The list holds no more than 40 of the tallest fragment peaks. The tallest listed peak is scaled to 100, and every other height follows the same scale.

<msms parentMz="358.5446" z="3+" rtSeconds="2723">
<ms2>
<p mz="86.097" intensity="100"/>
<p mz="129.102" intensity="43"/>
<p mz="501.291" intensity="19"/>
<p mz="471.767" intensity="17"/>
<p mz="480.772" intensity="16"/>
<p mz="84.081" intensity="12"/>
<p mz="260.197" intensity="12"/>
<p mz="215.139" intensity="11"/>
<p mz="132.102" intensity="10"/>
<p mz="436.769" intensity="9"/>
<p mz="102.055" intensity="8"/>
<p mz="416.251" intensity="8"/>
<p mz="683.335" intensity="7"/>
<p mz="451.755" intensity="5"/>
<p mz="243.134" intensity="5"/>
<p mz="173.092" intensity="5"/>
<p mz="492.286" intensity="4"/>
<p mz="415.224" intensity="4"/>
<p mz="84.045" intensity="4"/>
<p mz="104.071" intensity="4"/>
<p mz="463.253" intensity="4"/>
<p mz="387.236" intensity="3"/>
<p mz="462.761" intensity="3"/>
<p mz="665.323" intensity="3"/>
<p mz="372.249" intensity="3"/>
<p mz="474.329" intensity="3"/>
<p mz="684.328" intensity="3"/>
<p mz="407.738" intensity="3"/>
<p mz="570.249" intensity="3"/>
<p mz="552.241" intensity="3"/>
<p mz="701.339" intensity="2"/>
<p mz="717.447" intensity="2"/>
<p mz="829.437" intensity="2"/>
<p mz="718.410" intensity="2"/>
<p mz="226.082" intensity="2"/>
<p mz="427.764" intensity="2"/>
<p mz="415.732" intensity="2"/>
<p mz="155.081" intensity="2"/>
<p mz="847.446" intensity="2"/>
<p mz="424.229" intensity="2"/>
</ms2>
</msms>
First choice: LENDKTIKL
Probability: 99%
Formula: C47H84N12O16; Calculated monoisotopic mass: 1072.6128 Da; Bonds covered: 6 of 8; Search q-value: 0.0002; Measured neutral mass: 1072.612 Da; Order not fixed by the main ion series: D4-K5, T6-I7
Interpreted peaks: [(132.102, "y1"), (260.197, "y2"), (474.329, "y4"), (717.447, "y6"), (416.251, "y7++"), (480.772, "y8++"), (243.134, "b2"), (471.767, "b8++"), (407.738, "y7-NH3++"), (683.335, "b6-H2O"), (462.761, "b8-H2O++"), (463.253, "b8-NH3++"), (215.139, "a2"), (84.045, "imm E-H2O"), (84.081, "imm K-NH3"), (86.097, "imm L/I"), (102.055, "imm E")]

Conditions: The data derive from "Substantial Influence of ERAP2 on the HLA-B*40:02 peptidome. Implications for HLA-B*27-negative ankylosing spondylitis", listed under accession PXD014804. Sample: Homo sapiens. The peptides were not produced by a protease digestion step. Setup: Q Exactive, HCD.